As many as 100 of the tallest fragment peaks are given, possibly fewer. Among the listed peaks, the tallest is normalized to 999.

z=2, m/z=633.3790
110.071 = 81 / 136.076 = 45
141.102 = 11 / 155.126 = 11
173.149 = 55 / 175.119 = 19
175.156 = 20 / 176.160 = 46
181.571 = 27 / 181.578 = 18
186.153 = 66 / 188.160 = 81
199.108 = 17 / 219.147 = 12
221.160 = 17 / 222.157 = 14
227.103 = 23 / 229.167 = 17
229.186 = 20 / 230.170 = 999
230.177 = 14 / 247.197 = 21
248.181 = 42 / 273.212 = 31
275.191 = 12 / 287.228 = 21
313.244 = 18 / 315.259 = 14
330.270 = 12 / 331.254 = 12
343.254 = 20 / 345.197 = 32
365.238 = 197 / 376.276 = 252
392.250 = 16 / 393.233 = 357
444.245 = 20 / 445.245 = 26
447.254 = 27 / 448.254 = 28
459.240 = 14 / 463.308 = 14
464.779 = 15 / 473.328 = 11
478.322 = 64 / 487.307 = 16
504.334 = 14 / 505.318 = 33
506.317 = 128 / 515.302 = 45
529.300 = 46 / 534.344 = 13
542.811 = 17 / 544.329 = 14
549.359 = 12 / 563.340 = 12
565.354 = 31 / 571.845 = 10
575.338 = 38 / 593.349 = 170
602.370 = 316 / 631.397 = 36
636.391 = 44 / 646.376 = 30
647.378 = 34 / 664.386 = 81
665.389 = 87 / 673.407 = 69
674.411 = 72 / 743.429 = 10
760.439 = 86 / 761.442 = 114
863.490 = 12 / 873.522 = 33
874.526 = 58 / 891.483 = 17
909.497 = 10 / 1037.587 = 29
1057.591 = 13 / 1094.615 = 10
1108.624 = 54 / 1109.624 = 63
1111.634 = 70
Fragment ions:
136.076,immonium Y
199.108,internal PE-CO
227.103,internal PE
230.170,tag ion
365.238,a1+
376.276,y1+
393.233,b1+
478.322,a2+
487.307,y2-H2O+
505.318,y2+
506.317,b2+
565.354,a3+
575.338,b3-H2O+
593.349,b3+
602.370,y3+
636.391,a4+
646.376,b4-H2O+
664.386,b4+
673.407,y4+
743.429,b5-H2O+
760.439,y5+
761.442,b5+
873.522,y6+
Sequence: (+229.16)-YISAPEK(+229.16)
Reliability: very high, 99%
Mods: a TMT 6/10/11-plex tag on the N-terminus and a TMT 6/10/11-plex tag on K7
Share of listed intensity explained: 65%
Backbone bonds with an ion: 6 of 6
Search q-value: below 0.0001
Taxon: Mus musculus
Residues the ladder does not order: none

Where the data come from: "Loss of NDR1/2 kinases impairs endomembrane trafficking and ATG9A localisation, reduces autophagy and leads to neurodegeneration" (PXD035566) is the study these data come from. The sample derives from Mus musculus. Experimental condition: strain: C57BL/6J background; material: hippocampus; time: postnatal day 20; extract: total proteome (phospho-enrichment flow-through), high-pH reversed-phase fraction; tmt mix: 5 control and 5 Ndr1/2 double knockout hippocampi; fraction: high-pH fraction 4. Digested with trypsin. These are HCD spectra acquired on Orbitrap Eclipse.